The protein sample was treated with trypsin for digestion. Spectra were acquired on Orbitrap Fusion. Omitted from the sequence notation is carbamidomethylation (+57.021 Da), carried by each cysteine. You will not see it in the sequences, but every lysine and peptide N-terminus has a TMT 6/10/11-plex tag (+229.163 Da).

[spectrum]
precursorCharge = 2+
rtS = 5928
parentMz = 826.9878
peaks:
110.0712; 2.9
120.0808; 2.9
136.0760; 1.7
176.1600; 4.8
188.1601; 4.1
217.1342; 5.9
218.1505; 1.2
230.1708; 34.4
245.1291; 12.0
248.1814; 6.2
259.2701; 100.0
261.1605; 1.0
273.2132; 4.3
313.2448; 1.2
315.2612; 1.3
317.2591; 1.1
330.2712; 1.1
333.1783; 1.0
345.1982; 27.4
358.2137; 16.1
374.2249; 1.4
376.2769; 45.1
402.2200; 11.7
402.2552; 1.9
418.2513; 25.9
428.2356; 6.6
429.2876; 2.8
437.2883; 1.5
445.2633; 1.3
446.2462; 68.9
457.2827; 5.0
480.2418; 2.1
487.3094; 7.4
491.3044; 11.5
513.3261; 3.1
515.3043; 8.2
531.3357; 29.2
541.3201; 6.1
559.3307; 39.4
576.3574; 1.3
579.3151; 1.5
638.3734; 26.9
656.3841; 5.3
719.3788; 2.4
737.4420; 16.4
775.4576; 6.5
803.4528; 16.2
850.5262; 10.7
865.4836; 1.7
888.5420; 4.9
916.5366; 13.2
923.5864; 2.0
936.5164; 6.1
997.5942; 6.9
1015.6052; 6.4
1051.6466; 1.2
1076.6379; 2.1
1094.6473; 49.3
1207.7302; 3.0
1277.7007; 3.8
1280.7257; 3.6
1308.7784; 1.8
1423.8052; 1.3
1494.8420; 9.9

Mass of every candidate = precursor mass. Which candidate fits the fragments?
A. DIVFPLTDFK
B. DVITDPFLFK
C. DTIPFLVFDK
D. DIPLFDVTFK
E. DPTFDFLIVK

DTIPFLVFDK, labeled C. For the b and y ions, the match counts are 6 for A, 4 for B, 17 for C, 4 for D and 4 for E.

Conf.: 0.99
Matched peaks:
- F immonium, 120.08
- internal PF-CO, 217.13
- whole tag, 230.17
- internal PF, 245.13
- internal FL, 261.16
- b1, 345.20
- internal IPF, 358.21
- y1, 376.28
- a2, 418.25
- b2-H2O, 428.24
- b2, 446.25
- internal PFLV, 457.28
- y2, 491.30
- a3, 531.34
- b3-H2O, 541.32
- b3, 559.33
- y3, 638.37
- b4, 656.38
- internal PFLVFD, 719.38
- y4, 737.44
- a5, 775.46
- b5, 803.45
- y5, 850.53
- a6, 888.54
- b6, 916.54
- y6, 997.59
- b7, 1015.61
- y7-H2O, 1076.64
- y7, 1094.65
- y8, 1207.73
- b9, 1277.70
- y9, 1308.78